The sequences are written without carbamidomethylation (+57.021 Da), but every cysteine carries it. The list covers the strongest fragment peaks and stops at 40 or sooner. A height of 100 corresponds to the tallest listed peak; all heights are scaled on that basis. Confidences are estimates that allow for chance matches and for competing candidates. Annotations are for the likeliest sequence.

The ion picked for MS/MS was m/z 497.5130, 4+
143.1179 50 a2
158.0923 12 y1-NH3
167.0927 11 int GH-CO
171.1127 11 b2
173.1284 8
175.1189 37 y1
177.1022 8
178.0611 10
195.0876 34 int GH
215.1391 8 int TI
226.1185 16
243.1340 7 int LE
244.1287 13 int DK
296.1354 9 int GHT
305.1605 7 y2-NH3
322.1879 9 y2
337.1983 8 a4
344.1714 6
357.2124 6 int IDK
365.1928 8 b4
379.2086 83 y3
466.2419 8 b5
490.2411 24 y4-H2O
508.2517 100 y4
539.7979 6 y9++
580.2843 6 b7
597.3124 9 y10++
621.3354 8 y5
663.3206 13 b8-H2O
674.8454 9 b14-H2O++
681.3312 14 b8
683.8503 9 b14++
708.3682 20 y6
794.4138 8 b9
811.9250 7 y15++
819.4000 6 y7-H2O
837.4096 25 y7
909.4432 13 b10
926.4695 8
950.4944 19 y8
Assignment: GLGHTGGTIDKLESIEGFR
Match probability: 99%
Could also be: none
Monoisotopic mass: 1986.0171 Da | Mass error: +2.9 ppm | Share of listed intensity explained: 92% | Backbone bonds with an ion: 15 of 18 | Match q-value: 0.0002 | Source protein: Pyrimidine-nucleoside phosphorylase (Cthe_0678, A3DD84) | Taxon: Acetivibrio thermocellus | Precursor neutral mass: 1986.023 Da | Order not shown by the fragments: G1-L2, G3-H4

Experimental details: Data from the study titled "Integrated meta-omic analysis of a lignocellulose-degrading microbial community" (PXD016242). Sample conditions: organism: SEM1b microbial consortium (Ruminiclostridium thermocellum, Coprothermobacter proteolyticus, Methanothermobacter thermautotrophicus and others); material: cells from culture; medium: spruce cellulose medium; time: 23 h. Protein cleavage by trypsin. Instrument = Q Exactive; fragmentation = HCD.